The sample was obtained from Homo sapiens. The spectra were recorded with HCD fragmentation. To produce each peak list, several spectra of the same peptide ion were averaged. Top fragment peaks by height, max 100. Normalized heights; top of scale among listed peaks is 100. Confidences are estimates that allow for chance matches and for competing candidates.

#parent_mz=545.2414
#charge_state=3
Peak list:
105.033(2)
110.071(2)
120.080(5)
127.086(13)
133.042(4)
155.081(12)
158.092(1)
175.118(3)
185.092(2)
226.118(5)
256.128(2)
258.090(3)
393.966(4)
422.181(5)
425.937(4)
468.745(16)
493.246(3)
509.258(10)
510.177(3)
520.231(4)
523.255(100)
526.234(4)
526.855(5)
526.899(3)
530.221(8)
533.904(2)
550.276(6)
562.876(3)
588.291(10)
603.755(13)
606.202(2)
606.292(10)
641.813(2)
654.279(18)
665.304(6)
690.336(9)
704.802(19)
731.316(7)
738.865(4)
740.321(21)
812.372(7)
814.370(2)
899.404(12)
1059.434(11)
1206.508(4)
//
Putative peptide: GPATTFC(+57.02)SFDKSC(+57.02)R (confident, 99%)
Modifications: carbamidomethylation on C7 and carbamidomethylation on C13; Molecular formula: C68H104N20O23S2; Calculated mass: 1632.7025 Da; Intensity explained: 47%; Protein: Keratin-associated protein 3-1 (KRTAP3-1, Q9BYR8); Residues: 14-27; Residues the ladder does not order: S12-C13
Peak identities: 120.080 immonium F; 127.086 a2; 133.042 immonium C(cam); 155.081 b2; 158.092 y1-NH3; 175.118 y1; 226.118 b3; 422.181 y3; 526.234 y13³⁺; 530.221 y8²⁺; 550.276 y4; 603.755 y9²⁺; 654.279 y10²⁺; 665.304 y5; 704.802 y11²⁺; 731.316 y12-H2O²⁺; 740.321 y12²⁺; 812.372 y6; 899.404 y7; 1059.434 y8; 1206.508 y9